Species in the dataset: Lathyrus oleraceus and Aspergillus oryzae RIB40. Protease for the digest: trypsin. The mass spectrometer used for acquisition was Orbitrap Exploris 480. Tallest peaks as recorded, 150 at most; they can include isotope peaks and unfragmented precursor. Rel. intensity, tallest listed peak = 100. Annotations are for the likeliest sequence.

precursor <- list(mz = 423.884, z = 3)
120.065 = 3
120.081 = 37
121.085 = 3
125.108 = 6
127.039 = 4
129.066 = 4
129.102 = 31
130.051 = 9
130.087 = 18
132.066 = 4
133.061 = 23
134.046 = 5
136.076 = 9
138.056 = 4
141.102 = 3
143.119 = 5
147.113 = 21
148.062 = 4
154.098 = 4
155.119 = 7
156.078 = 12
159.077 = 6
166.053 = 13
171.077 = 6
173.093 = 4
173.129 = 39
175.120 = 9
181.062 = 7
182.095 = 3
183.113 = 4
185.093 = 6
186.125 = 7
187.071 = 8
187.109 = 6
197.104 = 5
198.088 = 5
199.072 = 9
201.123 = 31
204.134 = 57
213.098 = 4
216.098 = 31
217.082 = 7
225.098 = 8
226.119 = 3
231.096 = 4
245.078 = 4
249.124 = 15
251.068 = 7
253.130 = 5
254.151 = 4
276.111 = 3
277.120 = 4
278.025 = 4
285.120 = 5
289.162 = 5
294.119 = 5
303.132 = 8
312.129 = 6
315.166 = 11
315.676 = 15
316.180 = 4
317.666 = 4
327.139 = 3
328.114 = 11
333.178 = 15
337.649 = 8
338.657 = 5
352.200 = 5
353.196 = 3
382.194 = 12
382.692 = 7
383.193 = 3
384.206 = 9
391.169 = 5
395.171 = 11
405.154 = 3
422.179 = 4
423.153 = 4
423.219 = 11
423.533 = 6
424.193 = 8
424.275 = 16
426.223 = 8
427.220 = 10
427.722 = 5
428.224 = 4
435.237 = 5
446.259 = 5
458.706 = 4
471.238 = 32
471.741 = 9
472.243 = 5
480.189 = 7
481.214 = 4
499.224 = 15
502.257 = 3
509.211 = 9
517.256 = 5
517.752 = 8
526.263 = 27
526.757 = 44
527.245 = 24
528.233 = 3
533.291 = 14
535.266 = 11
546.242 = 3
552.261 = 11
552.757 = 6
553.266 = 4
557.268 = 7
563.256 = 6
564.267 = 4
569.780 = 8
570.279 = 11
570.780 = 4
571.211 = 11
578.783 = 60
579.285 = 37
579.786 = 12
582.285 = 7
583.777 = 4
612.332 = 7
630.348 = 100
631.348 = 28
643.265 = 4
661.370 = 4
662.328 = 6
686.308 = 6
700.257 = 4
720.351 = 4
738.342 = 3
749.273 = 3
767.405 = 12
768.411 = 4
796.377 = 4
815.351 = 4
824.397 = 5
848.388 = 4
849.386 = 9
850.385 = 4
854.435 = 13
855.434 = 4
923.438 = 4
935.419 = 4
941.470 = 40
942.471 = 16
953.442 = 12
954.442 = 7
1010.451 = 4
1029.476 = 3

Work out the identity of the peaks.
147.113,y1 +K
204.134,y2 +G
333.178,y3 +E
446.259,y4 +I
533.291,y5 +S
630.348,y6 +P
315.676,y6++
767.405,y7 +H
384.206,y7++
854.435,y8 +S
941.470,y9 +S
471.238,y9++
535.266,y10++ +Q
578.783,y11++ +S
201.123,b2 +LS
824.397,b8
129.102,y1-H2O
130.087,y1-NH3
186.125,y2-H2O
187.109,y2-NH3
315.166,y3-H2O
612.332,y6-H2O
526.263,y10-H2O++
526.757,y10-NH3++
569.780,y11-H2O++
183.113,b2-H2O
173.129,a2
159.077,internal EG-CO
185.093,internal PS
187.071,internal EG
197.104,internal SH-CO
198.088,internal SQ-H2O
216.098,internal SQ
225.098,internal SH
285.120,internal SQS-H2O
294.119,internal SSH-H2O
303.132,internal SQS
312.129,internal SSH
427.220,internal PSIE
435.237,internal HPSI
316.180,y6++ isotope
428.224,internal PSIE isotope
471.741,y9++ isotope
472.243,y9++ 2nd isotope
570.279,y11-H2O++ isotope
570.780,y11-H2O++ 2nd isotope
579.285,y11++ isotope
579.786,y11++ 2nd isotope
631.348,y6 isotope
768.411,y7 isotope
855.434,y8 isotope
942.471,y9 isotope

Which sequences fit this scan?
* LSQSSHPSIEGK (very strong)

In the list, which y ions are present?
y1, y2, y3, y4, y5, y6, y7, y8, y9, y10 and y11.

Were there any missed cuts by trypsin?
No site was missed.

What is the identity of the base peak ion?
The ion y6 gives the peak at m/z 630.348; it corresponds to the last 6 residues (PSIEGK), charge 1+.

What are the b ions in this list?
b2 and b8.